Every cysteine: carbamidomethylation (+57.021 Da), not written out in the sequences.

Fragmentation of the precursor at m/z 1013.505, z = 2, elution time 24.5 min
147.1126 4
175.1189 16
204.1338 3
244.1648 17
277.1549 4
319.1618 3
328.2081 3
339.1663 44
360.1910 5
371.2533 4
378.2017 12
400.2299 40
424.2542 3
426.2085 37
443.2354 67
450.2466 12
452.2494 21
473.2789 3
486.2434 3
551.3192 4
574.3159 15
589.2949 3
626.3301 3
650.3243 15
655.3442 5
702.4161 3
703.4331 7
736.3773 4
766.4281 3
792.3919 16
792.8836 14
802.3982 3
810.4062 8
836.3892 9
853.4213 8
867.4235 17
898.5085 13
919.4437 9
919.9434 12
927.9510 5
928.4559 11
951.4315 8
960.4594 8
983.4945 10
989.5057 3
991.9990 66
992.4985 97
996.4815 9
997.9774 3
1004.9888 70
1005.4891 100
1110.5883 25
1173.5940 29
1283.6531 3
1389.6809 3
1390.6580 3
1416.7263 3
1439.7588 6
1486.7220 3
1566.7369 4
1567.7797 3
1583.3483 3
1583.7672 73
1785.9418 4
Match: [Carbamyl]-KRDPPSEPSPLEAEFQR [firm]
Mods: carbamylation on the N-terminus | Intensity explained: 49% | Bond coverage: 10 of 16 | Species: Homo sapiens | Order not shown by the fragments: S6-E7, P8-S9, P10-E12, A13-E14, F15-Q16
Peak identities:
147.1126 4 unassigned
175.1189 16 y1
204.1338 3 unassigned
244.1648 17 unassigned
277.1549 4 unassigned
319.1618 3 unassigned
328.2081 3 b2
339.1663 44 unassigned
360.1910 5 unassigned
371.2533 4 unassigned
378.2017 12 unassigned
400.2299 40 unassigned
424.2542 3 unassigned
426.2085 37 b3-NH3
443.2354 67 b3
450.2466 12 y3
452.2494 21 unassigned
473.2789 3 unassigned
486.2434 3 y8-H2O²⁺
551.3192 4 unassigned
574.3159 15 unassigned
589.2949 3 unassigned
626.3301 3 unassigned
650.3243 15 y5
655.3442 5 unassigned
702.4161 3 unassigned
703.4331 7 unassigned
736.3773 4 unassigned
766.4281 3 unassigned
792.3919 16 y14²⁺
792.8836 14 unassigned
802.3982 3 unassigned
810.4062 8 unassigned
836.3892 9 b7-NH3
853.4213 8 b7
867.4235 17 unassigned
898.5085 13 unassigned
919.4437 9 y16-NH3²⁺
919.9434 12 y16-NH3²⁺+i
927.9510 5 y16²⁺
928.4559 11 unassigned
951.4315 8 unassigned
960.4594 8 unassigned
983.4945 10 unassigned
989.5057 3 y8
991.9990 66 unassigned
992.4985 97 unassigned
996.4815 9 unassigned
997.9774 3 unassigned
1004.9888 70 prec-NH3²⁺
1005.4891 100 prec-NH3²⁺+i
1110.5883 25 unassigned
1173.5940 29 y10
1283.6531 3 unassigned
1389.6809 3 y12
1390.6580 3 unassigned
1416.7263 3 unassigned
1439.7588 6 unassigned
1486.7220 3 y13
1566.7369 4 y14-NH3
1567.7797 3 unassigned
1583.3483 3 unassigned
1583.7672 73 y14
1785.9418 4 unassigned

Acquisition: The sample was obtained from Homo sapiens. Experimental condition: material: lung tissue; clinical group: lung squamous cell carcinoma tumor; method: label-free LC-MS/MS, Q Exactive, basic reversed-phase fractionation; fraction: bRPLC fraction 03. Cleaved with trypsin. Fragmented by HCD.